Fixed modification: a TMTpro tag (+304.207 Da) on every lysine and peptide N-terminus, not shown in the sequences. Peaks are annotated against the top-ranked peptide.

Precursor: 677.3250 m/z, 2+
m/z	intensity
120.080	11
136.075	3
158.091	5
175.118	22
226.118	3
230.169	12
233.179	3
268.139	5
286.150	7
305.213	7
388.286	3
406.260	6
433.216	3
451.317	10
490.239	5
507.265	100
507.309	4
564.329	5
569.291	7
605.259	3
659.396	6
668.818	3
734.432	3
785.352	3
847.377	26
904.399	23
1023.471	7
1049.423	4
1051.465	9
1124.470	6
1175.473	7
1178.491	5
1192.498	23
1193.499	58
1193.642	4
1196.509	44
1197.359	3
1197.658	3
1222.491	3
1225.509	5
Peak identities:
* 175.12 = y1
* 507.27 = y4
* 785.35 = y6
* 406.26 = b1
* 569.29 = b2
* 847.38 = b4
* 904.40 = b5
* 1051.47 = b6
* 158.09 = y1-NH3
* 286.15 = y2-NH3
* 433.22 = y3-NH3
* 490.24 = y4-NH3
* 605.26 = y5-NH3
* 1023.47 = a6
* 120.08 = immonium F
* 136.08 = immonium Y
* 305.21 = intact tag
Proposed sequence: TM[+31.9898]YDGFQR (confidence 90%)
Mods: dioxidation on M2 | Molecular formula: C52[13C]7H89N13[15N]2O19S | Precursor mass error: -0.1 ppm | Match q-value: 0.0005 | Source protein: Long-chain-fatty-acid--CoA ligase 1 (Acsl1, P41216) | Measured neutral mass: 1352.635 Da

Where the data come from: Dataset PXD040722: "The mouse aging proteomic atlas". Origin (species): Mus musculus. Experimental condition: strain: C57BL/6J; genotype: wild type; mixed in run: ages 6, 15, 24 and 30 months. The proteins underwent trypsin digestion. MS used: Orbitrap Fusion Lumos.